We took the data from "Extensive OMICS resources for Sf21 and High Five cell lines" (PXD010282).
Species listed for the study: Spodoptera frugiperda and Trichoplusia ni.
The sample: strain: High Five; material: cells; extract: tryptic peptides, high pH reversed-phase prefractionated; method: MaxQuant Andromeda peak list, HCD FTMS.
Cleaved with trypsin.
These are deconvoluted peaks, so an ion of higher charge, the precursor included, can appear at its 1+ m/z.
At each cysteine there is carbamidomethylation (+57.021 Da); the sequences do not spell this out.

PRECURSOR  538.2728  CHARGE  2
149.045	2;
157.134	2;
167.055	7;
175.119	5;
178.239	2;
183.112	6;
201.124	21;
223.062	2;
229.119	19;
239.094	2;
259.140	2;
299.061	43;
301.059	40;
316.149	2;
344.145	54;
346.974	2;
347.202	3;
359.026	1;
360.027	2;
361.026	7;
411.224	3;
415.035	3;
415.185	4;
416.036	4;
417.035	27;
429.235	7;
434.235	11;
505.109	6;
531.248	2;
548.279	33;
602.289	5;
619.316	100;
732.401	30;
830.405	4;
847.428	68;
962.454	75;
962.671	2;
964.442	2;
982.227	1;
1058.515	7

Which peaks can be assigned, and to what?
y1 175.119
y3 347.202
y4 434.235
y5 548.279
y6 619.316
y7 732.401
y8 847.428
y9 962.454
b2 229.119
b3 344.145
y2-NH3 259.140
y5-NH3 531.248
y6-NH3 602.289
y8-NH3 830.405
a2 201.124
a3 316.149
int DDIA 415.185

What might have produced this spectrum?
IDDIANSATR [99%]